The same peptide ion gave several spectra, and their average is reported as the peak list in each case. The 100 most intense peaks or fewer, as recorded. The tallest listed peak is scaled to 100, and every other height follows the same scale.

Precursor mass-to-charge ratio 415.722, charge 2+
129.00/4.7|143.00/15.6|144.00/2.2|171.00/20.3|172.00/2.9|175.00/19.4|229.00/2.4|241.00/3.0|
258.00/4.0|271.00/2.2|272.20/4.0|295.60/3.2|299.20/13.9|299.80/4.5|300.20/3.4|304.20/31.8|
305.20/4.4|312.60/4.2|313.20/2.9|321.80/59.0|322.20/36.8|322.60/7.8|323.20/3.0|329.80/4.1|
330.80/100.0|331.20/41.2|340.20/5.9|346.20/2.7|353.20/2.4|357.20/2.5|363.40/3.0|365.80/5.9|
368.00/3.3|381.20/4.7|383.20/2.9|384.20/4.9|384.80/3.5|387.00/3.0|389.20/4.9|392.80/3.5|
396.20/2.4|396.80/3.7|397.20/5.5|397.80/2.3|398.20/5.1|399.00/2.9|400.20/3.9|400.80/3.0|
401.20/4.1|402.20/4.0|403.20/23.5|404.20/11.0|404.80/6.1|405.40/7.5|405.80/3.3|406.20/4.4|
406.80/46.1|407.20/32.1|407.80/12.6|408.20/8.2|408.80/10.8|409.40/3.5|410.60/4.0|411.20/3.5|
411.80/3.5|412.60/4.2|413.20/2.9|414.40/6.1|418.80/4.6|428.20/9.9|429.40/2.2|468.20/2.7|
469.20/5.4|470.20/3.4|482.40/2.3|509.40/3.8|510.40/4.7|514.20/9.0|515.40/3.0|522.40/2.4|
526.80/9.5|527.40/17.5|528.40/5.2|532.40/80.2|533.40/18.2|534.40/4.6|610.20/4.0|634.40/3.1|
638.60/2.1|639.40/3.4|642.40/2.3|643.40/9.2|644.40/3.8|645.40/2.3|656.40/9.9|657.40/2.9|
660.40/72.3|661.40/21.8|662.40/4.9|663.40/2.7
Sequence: GLQEVER (almost certain, 99%)
PTMs: none | Chemical formula: C34H59N11O13 | Monoisotopic mass: 829.4294 Da | Intensity explained: 52% | Bonds covered: 5 of 6 | Order taken from the database: G1-L2
Fragment assignments:
143.00 a2
171.00 b2
175.00 y1
299.20 b3
304.20 y2
330.80 y5++
403.20 y3
406.80 precursor-H2O++
428.20 b4
429.40 b4 isotope
514.20 y4-H2O
527.40 b5
528.40 b5 isotope
532.40 y4
533.40 y4 isotope
643.40 y5-NH3
644.40 y5-NH3 isotope
656.40 b6
657.40 b6 isotope
660.40 y5
661.40 y5 isotope

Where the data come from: Sample source (organism): Danio rerio. The technique used to fragment the peptides was CID. Low-resolution MS/MS; allow 0.5 m/z on fragment masses.